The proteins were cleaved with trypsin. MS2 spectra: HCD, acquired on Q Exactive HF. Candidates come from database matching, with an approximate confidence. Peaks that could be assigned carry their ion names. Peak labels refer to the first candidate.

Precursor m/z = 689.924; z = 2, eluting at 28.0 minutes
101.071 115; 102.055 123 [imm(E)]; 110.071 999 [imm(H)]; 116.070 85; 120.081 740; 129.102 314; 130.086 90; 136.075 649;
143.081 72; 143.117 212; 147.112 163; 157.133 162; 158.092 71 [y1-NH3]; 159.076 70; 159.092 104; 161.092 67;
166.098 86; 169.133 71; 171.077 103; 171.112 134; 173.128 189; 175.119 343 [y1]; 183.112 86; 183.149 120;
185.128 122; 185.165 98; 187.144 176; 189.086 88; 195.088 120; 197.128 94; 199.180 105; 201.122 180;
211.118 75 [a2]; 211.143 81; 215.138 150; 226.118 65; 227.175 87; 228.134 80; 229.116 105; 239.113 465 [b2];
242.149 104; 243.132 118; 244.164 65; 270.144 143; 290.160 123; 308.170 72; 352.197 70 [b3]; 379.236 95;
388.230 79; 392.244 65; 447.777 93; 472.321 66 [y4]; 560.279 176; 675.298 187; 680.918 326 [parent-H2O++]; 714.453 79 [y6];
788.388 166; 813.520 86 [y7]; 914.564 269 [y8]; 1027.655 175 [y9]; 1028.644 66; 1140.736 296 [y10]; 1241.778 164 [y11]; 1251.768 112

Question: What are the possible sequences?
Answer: HTLITVLEALLR
Est. probability: 0.99